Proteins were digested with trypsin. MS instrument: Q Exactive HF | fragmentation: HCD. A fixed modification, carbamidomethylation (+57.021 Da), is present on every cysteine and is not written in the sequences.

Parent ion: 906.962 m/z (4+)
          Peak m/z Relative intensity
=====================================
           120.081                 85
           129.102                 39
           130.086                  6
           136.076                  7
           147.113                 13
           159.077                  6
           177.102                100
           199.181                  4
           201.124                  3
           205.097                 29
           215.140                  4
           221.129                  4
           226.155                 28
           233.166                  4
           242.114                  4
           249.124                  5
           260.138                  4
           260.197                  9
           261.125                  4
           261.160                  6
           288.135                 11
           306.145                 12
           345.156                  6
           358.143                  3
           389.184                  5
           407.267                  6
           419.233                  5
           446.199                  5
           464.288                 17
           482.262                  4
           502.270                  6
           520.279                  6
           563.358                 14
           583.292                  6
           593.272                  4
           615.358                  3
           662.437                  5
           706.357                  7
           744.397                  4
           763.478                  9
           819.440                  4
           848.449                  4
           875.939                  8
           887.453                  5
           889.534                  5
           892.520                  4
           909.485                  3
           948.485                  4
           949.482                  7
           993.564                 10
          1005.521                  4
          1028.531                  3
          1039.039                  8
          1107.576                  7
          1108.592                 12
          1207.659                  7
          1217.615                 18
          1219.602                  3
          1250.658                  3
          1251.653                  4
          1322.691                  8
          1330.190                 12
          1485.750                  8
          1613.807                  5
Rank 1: GFTGTFLIEPKPMEPTKHQYDVDTETVVGFLK 0.99
Molecular formula: C167H254N38O50S | Calculated monoisotopic mass: 3623.8222 Da | Explained intensity: 85% | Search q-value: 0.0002 | Neutral mass: 3623.819 Da | Residues whose order the peaks leave open: G1-F2, G4-F6, L7-E9, P10-K11, P12-E14, P15-K17, T26-V27
Labelled peaks: [(120.081, "imm F"), (129.102, "y1-H2O"), (130.086, "y1-NH3"), (136.076, "imm Y"), (147.113, "y1"), (159.077, "internal-TG"), (177.102, "a2"), (201.124, "internal-TV"), (205.097, "b2"), (221.129, "internal-FT-CO"), (226.155, "internal-PK"), (233.166, "internal-FL-CO"), (249.124, "internal-FT"), (260.197, "y2"), (261.160, "internal-FL"), (288.135, "b3-H2O"), (306.145, "b3"), (345.156, "b4-H2O"), (358.143, "internal-PME"), (407.267, "y3"), (419.233, "internal-GTFL"), (446.199, "b5-H2O"), (464.288, "y4"), (563.358, "y5"), (583.292, "internal-PKPME"), (593.272, "b6-H2O"), (706.357, "b7-H2O"), (763.478, "y7"), (819.440, "b8-H2O"), (875.939, "y15(2+)"), (892.520, "y8"), (948.485, "b9-H2O"), (993.564, "y9"), (1005.521, "y26(3+)"), (1039.039, "y18(2+)"), (1108.592, "y10"), (1207.659, "y11"), (1217.615, "y21(2+)"), (1322.691, "y12"), (1330.190, "y23(2+)"), (1485.750, "y13"), (1613.807, "y14")]